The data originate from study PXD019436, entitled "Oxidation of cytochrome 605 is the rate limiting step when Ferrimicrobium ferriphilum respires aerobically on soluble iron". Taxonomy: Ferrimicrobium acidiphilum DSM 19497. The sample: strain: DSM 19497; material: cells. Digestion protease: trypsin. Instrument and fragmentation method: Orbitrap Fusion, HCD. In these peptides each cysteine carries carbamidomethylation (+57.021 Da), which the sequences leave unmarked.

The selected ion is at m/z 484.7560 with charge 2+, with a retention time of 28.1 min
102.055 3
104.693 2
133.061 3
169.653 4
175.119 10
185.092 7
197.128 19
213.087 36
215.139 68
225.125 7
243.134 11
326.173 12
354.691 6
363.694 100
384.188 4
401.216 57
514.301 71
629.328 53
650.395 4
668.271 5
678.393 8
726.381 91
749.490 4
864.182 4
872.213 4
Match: ELPDLPER [confident, 99%]
Modified residues: none; Bonds covered: 5 of 7; From protein: Magnesium-chelatase 38 kDa subunit (bchI1, A0A0D8FSZ9); Location: 182-189; Taxon: Ferrimicrobium acidiphilum; Termini: one end was not made by the enzyme; Order taken from the database: E1-L2, P6-E7
Annotation: a1 = 102.055, y1 = 175.119, internal-PD-CO = 185.092, internal-PD = 213.087, a2 = 215.139, b2-H2O = 225.125, b2 = 243.134, internal-LPD = 326.173, y6-H2O++ = 354.691, y6++ = 363.694, y3-NH3 = 384.188, y3 = 401.216, y4 = 514.301, y5 = 629.328, y6 = 726.381